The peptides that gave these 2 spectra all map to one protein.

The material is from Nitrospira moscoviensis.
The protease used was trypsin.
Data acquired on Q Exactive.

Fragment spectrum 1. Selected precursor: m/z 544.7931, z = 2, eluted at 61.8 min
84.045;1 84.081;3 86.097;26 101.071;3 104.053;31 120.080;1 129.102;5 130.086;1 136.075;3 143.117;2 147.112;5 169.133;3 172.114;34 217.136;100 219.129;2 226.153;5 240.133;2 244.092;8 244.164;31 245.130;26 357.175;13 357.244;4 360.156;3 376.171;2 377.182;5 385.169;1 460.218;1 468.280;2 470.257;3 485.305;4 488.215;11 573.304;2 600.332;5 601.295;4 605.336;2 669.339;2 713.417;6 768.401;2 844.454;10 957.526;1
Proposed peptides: {"MIMIDQLPK": 0.99}
Peak labels:
84.05,imm. Q-NH3
84.08,imm. K-NH3
86.10,imm. L/I
101.07,imm. Q
104.05,imm. M
129.10,y1-H2O
130.09,y1-NH3
147.11,y1
217.14,a2
226.15,y2-H2O
244.09,internal-DQ
244.16,y2
245.13,b2
357.18,internal-IDQ
357.24,y3
360.16,internal-MID
376.17,b3
468.28,y4-NH3
470.26,internal-IDQL
485.31,y4
488.22,internal-MIDQ
600.33,y5
713.42,y6
844.45,y7

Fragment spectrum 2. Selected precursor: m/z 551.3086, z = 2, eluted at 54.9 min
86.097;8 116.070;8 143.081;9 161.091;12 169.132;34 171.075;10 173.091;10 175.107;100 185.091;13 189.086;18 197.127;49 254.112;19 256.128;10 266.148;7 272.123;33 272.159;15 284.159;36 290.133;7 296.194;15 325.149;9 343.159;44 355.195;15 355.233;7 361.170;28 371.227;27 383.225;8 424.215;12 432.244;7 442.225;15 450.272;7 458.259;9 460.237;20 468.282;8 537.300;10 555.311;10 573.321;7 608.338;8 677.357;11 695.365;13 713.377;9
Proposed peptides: {"STTAVLASPVVG": 0.99}
Peak labels:
86.10,imm. L/I
161.09,a2
169.13,internal-PV-CO
171.08,b2-H2O
173.09,internal-TA
175.11,y2
185.09,internal-SP
189.09,b2
197.13,internal-PV
256.13,internal-ASP
266.15,internal-SPV-H2O
272.12,b3-H2O
272.16,internal-TAV
284.16,internal-SPV
290.13,b3
296.19,internal-PVV
343.16,b4-H2O
355.20,internal-ASPV
355.23,internal-AVLA
361.17,b4
371.23,y4
383.23,internal-SPVV
432.24,a5
442.23,b5-H2O
458.26,y5
460.24,b5
555.31,b6-H2O
573.32,b6
713.38,b8-H2O

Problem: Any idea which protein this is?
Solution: 2-oxoglutarate:ferredoxin oxidoreductase, epsilon subunit (forE, A0A0K2G817).

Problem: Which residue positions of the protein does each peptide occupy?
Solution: MIMIDQLPK (75-83), STTAVLASPVVG (96-107).

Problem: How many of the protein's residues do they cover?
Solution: 21/107 residues (20%).